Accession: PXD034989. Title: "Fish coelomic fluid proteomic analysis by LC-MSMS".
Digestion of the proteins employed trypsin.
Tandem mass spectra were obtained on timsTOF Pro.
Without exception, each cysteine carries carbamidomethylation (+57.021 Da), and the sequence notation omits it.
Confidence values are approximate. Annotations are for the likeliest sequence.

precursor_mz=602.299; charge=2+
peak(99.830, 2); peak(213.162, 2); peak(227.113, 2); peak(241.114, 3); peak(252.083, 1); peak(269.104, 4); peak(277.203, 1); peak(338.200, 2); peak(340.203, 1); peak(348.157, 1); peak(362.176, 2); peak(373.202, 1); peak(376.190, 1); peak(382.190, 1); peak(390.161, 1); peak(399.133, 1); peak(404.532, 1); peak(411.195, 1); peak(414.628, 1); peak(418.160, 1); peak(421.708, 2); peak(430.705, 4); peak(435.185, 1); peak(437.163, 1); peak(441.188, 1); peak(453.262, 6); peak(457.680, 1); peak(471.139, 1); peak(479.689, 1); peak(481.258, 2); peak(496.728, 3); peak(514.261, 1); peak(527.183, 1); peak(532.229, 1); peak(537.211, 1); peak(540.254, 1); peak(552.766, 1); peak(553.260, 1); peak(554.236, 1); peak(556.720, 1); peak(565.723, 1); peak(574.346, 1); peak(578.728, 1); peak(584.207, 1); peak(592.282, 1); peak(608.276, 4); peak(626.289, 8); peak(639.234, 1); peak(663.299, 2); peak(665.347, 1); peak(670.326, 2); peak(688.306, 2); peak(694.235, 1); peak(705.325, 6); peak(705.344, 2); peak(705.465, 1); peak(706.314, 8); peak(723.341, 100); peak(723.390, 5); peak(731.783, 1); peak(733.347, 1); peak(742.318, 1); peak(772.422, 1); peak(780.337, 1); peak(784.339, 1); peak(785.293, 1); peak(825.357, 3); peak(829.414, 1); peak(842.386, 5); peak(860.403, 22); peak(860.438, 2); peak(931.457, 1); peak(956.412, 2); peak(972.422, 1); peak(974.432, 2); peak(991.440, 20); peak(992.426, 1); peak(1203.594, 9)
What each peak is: b2 213.16 | internal PSY 348.16 | y6++ 362.18 | y3 376.19 | internal IMH 382.19 | y7++ 430.71 | a4 453.26 | b4 481.26 | y9++ 552.77 | y5-H2O 608.28 | y5 626.29 | b6 665.35 | y6-H2O 705.33 | y6-NH3 706.31 | y6 723.34 | y7-H2O 842.39 | y7 860.40 | y8 991.44 | prec 1203.59
Top hit: VIMHPSYNSR
How sure: 99%
Alternative assignments: -
Theoretical neutral mass: 1202.5866 Da | Intensity explained: 70% | Bond coverage: 7 of 9 | Observed mass: 1202.583 Da | Order not shown by the fragments: N8-R10